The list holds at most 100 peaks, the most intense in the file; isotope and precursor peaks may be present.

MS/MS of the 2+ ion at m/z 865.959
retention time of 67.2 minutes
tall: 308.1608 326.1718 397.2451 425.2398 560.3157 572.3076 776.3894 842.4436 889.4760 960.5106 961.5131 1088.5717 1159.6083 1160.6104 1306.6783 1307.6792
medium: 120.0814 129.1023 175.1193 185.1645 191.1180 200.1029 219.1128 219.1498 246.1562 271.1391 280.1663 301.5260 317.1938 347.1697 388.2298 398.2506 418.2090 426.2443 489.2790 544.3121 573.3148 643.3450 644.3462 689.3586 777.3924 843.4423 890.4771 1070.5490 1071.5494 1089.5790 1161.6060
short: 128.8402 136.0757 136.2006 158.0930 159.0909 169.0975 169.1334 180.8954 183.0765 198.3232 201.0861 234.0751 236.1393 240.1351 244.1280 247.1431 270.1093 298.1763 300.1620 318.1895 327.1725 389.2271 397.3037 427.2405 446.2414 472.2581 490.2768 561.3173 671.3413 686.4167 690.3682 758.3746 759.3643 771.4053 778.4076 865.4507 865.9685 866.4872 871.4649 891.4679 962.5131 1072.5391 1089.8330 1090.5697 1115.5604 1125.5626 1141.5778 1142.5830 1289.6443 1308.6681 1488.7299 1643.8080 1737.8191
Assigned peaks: 120.0814: imm. F; 158.0930: y1-NH3; 175.1193: y1; 183.0765: internal EA-H2O; 191.1180: internal FA-CO; 200.1029: internal AQ; 201.0861: internal EA; 219.1128: internal FA; 219.1498: internal VF-CO; 244.1280: internal ATA; 246.1562: y2; 247.1431: internal VF; 271.1391: internal AQA; 298.1763: a3; 308.1608: b3-H2O; 317.1938: y3; 326.1718: b3; 327.1725: b3 iso1; 347.1697: internal FAQ; 388.2298: y4; 397.2451: a4; 398.2506: a4 iso1; 418.2090: internal FAQA; 425.2398: b4; 426.2443: b4 iso1; 446.2414: internal VFAQ; 489.2790: y5; 544.3121: a5; 560.3157: y6; 561.3173: y6 iso1; 572.3076: b5; 573.3148: b5 iso1; 643.3450: b6; 644.3462: b6 iso1; 671.3413: y7-H2O; 689.3586: y7; 690.3682: y7 iso1; 758.3746: y8-H2O; 759.3643: y8-NH3; 771.4053: b7; 776.3894: y8; 777.3924: y8 iso1; 842.4436: b8; 843.4423: b8 iso1; 871.4649: y9-H2O; 889.4760: y9; 890.4771: y9 iso1; 960.5106: y10; 961.5131: y10 iso1; 962.5131: y10 iso2; 1071.5494: y11-NH3; 1088.5717: y11; 1089.5790: y11 iso1; 1142.5830: y12-NH3; 1159.6083: y12; 1160.6104: y12 iso1; 1161.6060: y12 iso2; 1289.6443: y13-NH3; 1306.6783: y13; 1307.6792: y13 iso1
Candidates, best first:
* [-17.0265]-QTLVFAQALSEATAAAR, 99%
Chemical formula: C76H123N21O25
Cleavages seen: 14 of 16
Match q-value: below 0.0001
Measured neutral mass: 1729.903 Da
Order taken from the database: Q1-L3

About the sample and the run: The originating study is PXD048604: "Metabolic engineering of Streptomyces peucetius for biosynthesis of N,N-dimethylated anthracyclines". This sample is of Streptomyces peucetius subsp. caesius origin. Cleaved with trypsin. Measured on Q Exactive HF (HCD).